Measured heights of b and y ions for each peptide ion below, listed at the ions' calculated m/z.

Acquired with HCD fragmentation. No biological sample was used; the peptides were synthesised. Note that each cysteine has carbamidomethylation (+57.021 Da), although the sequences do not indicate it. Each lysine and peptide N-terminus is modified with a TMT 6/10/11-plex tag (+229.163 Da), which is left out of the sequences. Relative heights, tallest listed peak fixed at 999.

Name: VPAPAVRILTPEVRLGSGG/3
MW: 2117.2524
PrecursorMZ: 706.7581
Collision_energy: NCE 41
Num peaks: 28
133.06 70 y2
220.09 70 y3
277.11 30 y4
329.24 969 b1
390.20 30 y5
426.29 40 b2
436.24 60 y9(2+)
460.80 190 b7(2+)
497.33 360 b3
517.34 10 b8(2+)
546.30 50 y6
573.88 60 b9(2+)
624.41 160 b10(2+)
645.37 609 y7
665.42 290 b5
677.89 20 y13(2+)
727.43 30 y14(2+)
737.45 290 b12(2+)
764.49 50 b6
774.41 40 y8
786.99 60 b13(2+)
811.47 120 y16(2+)
846.99 40 y17(2+)
871.46 420 y9
895.52 999 y18(2+)
972.51 210 y10
1085.59 190 y11
1198.68 180 y12

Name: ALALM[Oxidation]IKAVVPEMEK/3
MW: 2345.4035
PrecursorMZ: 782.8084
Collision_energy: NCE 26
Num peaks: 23
376.28 42 y1
414.29 21 b2
431.73 42 y5(2+)
485.33 21 b3
608.40 106 b7(2+)
636.36 42 y3
643.92 85 b8(2+)
693.45 276 b9(2+)
742.99 999 b10(2+)
744.95 42 y9(2+)
801.49 42 y10(2+)
856.03 85 b12(2+)
862.45 659 y5
875.01 42 y11(2+)
921.55 42 b13(2+)
931.55 42 y12(2+)
961.52 213 y6
967.07 42 y13(2+)
986.07 85 b14(2+)
1023.61 42 y14(2+)
1060.59 64 y7
1131.63 42 y8
1484.96 42 b10

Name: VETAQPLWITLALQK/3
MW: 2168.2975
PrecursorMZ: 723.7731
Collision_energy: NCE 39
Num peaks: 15
329.24 40 b1
376.28 539 y1
458.28 70 b2
504.33 519 y2
559.33 90 b3
617.42 460 y3
630.37 210 b4
688.46 440 y4
758.42 999 b5
801.54 80 y5
855.48 70 b6
902.59 230 y6
968.56 689 b7
1015.67 50 y7
1154.64 60 b8

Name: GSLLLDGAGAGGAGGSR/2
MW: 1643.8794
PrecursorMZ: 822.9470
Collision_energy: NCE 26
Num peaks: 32
175.12 90 y1
262.15 10 y2
287.19 80 b1
319.17 10 y3
374.22 160 b2
376.19 30 y4
447.23 20 y5
487.31 280 b3
504.25 30 y6
561.27 40 y7
600.39 310 b4
632.31 30 y8
689.33 60 y9
713.48 130 b5
760.37 30 y10
817.39 999 y11
828.50 559 b6
885.52 70 b7
932.42 190 y12
956.56 70 b8
1013.58 70 b9
1045.50 190 y13
1084.62 50 b10
1141.64 30 b11
1158.59 130 y14
1198.66 30 b12
1269.70 30 b13
1271.67 60 y15
1326.72 10 b14
1358.70 50 y16
1383.74 10 b15
1470.78 40 b16

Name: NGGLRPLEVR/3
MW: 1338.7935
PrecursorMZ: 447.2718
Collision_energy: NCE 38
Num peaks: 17
175.12 599 y1
274.19 999 y2
307.19 110 y5(2+)
344.21 90 b1
364.22 290 b5(2+)
401.23 130 b2
403.23 110 y3
412.75 40 b6(2+)
458.26 529 b3
469.29 160 b7(2+)
470.29 30 y8(2+)
498.80 50 y9(2+)
516.31 120 y4
533.81 569 b8(2+)
571.34 180 b4
583.35 60 b9(2+)
613.37 559 y5

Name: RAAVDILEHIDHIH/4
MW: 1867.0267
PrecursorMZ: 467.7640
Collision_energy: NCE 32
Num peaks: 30
136.08 20 y3(3+)
156.08 999 y1
193.64 20 b1(2+)
269.16 100 y2
314.21 10 b4(2+)
317.67 20 y5(2+)
371.72 490 b5(2+)
386.20 90 y6(2+)
406.22 70 y3
412.24 270 b9(3+)
428.27 270 b6(2+)
449.94 10 b10(3+)
484.81 310 b7(2+)
488.28 280 b11(3+)
507.26 20 y8(2+)
521.25 160 y4
533.97 430 b12(3+)
549.33 819 b8(2+)
563.80 10 y9(2+)
571.66 120 b13(3+)
617.86 250 b9(2+)
634.33 120 y5
674.40 40 b10(2+)
731.91 310 b11(2+)
742.44 50 b5
771.39 30 y6
800.44 50 b12(2+)
855.52 40 b6
968.61 30 b7
1097.65 60 b8

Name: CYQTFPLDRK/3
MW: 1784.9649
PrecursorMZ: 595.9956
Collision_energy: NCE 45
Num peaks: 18
266.69 370 y2(2+)
324.21 40 y3(2+)
376.28 999 y1
390.20 969 b1
429.27 70 y5(2+)
502.81 70 y6(2+)
532.38 180 y2
553.26 609 b2
681.32 909 b3
698.89 60 y9(2+)
760.49 50 y4
782.37 529 b4
857.54 260 y5
929.44 140 b5
1004.61 90 y6
1105.66 120 y7
1254.60 60 b8
1396.78 50 y9

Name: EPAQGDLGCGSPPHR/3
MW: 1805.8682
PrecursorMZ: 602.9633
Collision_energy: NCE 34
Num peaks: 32
175.12 160 y1
253.65 320 y4(2+)
297.16 50 y5(2+)
312.18 40 y2
325.67 20 y6(2+)
359.21 260 b1
405.69 180 y7(2+)
409.23 190 y3
434.20 160 y8(2+)
456.27 100 b2
490.74 110 y9(2+)
506.28 759 y4
527.30 549 b3
548.25 10 y10(2+)
576.76 20 y11(2+)
593.32 170 y5
650.34 639 y6
655.36 230 b4
712.38 80 b5
724.84 10 y14(2+)
810.37 350 y7
816.89 20 b14(2+)
827.41 999 b6
867.39 679 y8
940.49 150 b7
980.47 80 y9
997.52 170 b8
1095.50 20 y10
1152.52 50 y11
1157.55 20 b9
1214.57 10 b10
1301.60 30 b11

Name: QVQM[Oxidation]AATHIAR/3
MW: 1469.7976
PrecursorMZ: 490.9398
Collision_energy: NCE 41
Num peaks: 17
175.12 440 y1
246.16 230 y2
248.65 250 y4(2+)
299.18 60 y5(2+)
334.70 170 y6(2+)
358.23 999 b1
359.24 539 y3
370.21 20 y7(2+)
457.30 849 b2
496.30 300 y4
585.36 679 b3
597.35 370 y5
668.38 410 y6
732.39 80 b4
739.42 260 y7
803.43 30 b5
874.47 20 b6

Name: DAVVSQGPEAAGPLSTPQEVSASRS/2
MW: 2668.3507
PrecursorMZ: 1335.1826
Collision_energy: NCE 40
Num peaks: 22
345.20 509 b1
416.23 799 b2
420.22 40 y4
507.25 110 y5
515.30 999 b3
606.32 120 y6
614.37 440 b4
701.40 220 b5
735.36 50 y7
829.46 160 b6
886.48 150 b7
960.47 290 y9
1061.52 90 y10
1112.58 100 b9
1148.55 110 y11
1183.62 80 b10
1254.65 40 b11
1358.69 70 y13
1415.71 130 y14
1486.75 70 y15
1557.79 60 y16
1840.90 50 y19

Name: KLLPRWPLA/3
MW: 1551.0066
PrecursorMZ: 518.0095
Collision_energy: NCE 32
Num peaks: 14
203.14 20 y2
294.22 290 b1(2+)
300.19 240 y3
350.76 400 b2(2+)
407.30 999 b3(2+)
486.27 130 y4
533.88 240 b5(2+)
626.92 40 b6(2+)
675.44 20 b7(2+)
731.99 40 b8(2+)
739.42 500 y6
813.60 30 b3
852.51 70 y7
965.59 100 y8